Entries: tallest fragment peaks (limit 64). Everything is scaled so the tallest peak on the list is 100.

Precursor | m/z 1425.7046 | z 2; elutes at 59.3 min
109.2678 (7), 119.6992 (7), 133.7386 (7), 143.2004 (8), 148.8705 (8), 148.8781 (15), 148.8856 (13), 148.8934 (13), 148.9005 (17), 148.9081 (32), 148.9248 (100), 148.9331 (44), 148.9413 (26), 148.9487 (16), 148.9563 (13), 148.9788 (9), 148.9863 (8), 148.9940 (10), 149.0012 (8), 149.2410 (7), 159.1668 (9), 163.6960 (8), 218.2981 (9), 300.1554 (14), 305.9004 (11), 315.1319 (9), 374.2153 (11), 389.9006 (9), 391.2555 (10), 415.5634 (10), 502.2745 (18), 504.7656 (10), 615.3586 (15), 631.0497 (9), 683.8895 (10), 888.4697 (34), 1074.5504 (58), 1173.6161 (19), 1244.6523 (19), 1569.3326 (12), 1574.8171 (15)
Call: EGLALLNGTQNM[Oxidation]NSFAVWC[Carbamidomethyl]LLQAQR - 0.90
Elemental formula: C123H196N36O38S2 | Theoretical neutral mass: 2849.3953 Da | Precursor error: -0.2 ppm | Intensity explained: 28% | Bond coverage: 8 of 24 | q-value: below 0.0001
Fragment ions: b3 at 300.16; y3 at 374.22; y4 at 502.27; y5 at 615.36; y7 at 888.47; y8 at 1074.55; y9 at 1173.62; y10 at 1244.65

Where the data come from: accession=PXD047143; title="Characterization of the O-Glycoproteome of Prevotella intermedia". Species of origin: Prevotella intermedia ATCC 25611 = DSM 20706. Conditions of this sample: strain: ATCC 25611. Digestion enzyme: trypsin. Measurements were performed with Orbitrap Fusion Lumos as the instrument.